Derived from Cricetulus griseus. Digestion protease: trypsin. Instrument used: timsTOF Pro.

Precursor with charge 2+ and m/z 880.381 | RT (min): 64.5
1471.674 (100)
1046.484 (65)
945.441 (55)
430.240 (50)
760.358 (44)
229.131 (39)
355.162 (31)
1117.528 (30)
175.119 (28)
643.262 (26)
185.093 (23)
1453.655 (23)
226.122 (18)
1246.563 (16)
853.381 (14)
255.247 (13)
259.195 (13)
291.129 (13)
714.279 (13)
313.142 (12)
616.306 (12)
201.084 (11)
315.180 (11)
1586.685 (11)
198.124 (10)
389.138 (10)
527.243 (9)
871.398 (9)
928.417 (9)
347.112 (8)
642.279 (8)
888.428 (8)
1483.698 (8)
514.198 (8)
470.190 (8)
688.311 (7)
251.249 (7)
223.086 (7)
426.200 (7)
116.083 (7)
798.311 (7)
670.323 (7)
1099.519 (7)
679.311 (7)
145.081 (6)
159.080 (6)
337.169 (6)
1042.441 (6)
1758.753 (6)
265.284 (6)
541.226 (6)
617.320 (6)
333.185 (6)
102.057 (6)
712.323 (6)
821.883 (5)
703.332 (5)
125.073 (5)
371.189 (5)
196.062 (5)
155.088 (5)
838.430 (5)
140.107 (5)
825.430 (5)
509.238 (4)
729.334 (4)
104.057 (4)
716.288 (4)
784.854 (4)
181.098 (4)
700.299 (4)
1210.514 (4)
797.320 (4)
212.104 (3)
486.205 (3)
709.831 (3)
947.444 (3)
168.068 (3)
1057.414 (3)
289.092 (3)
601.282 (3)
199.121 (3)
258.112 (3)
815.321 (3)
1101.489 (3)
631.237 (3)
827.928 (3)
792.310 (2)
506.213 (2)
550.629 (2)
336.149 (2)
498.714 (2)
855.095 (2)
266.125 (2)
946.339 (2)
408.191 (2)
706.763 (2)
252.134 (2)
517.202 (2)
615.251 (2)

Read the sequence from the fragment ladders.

The precursor at m/z 880.381 with charge 2+ has a neutral mass of 1758.747 Da.

From the C-terminus, the y series, with water plus one proton (19.018) as its origin:
y1 175.119: +156.101 = R
y3 333.185: +158.066 = a gap (could be A + S, or G + T, in either order)
y4 430.240: +97.055 = P
y? 616.306: +186.066 = a gap (could be W, or A + D, or E + G, in either order)
y? 703.332: +87.026 = S
y? 760.358: +57.026 = G
y? 888.428: +128.070 = Q
y? 945.441: +57.013 = G
y? 1046.484: +101.043 = T
y? 1117.528: +71.044 = A
y? 1246.563: +129.035 = E
y? 1471.674: +225.111 = a gap (could be P + Q, in either order)
y? 1586.685: +115.011 = D
Mass difference, last y ion to MH+: 173.07 = M with the terminal +42.01

b series read N-terminus first; origin at a proton (1.007):
b? 514.198: +513.191 = an unresolved gap
b? 714.279: +200.081 = a gap (could be A + E, in either order)
b? 815.321: +101.042 = T
b? 1057.414: +242.093 = a gap (could be N + Q, in either order)

These steps get as far as (+42.01)-MD[225.111 Da]EATGQGS[186.066 Da]P[158.066 Da]R, leaving the gaps open.

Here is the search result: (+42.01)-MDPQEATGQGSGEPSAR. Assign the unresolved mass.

225.111 Da is PQ, whose residues add up to 225.111.
186.066 Da is GE, whose residues add up to 186.064.
158.066 Da is SA, whose residues add up to 158.069.
Total: 1758.748 Da calculated, 1758.747 Da from the precursor.

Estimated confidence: 0.99
Matched peaks: 175.12 is y1, 185.09 is int(PS), 229.13 is y2-NH3, 315.18 is y3-H2O, 333.19 is y3, 355.16 is int(PQE), 426.20 is int(PQEA), 430.24 is y4, 470.19 is int(DPQE), 514.20 is b4, 527.24 is int(PQEAT), 616.31 is y6, 679.31 is y14-NH3²⁺, 703.33 is y7, 714.28 is b6, 760.36 is y8, 784.85 is y16-H2O²⁺, 797.32 is b7-H2O, 798.31 is b7-NH3, 815.32 is b7, 871.40 is y9-NH3, 888.43 is y9, 928.42 is y10-NH3, 945.44 is y10, 1046.48 is y11, 1057.41 is b10, 1099.52 is y12-H2O, 1117.53 is y12, 1246.56 is y13, 1453.66 is y15-H2O, 1471.67 is y15, 1586.69 is y16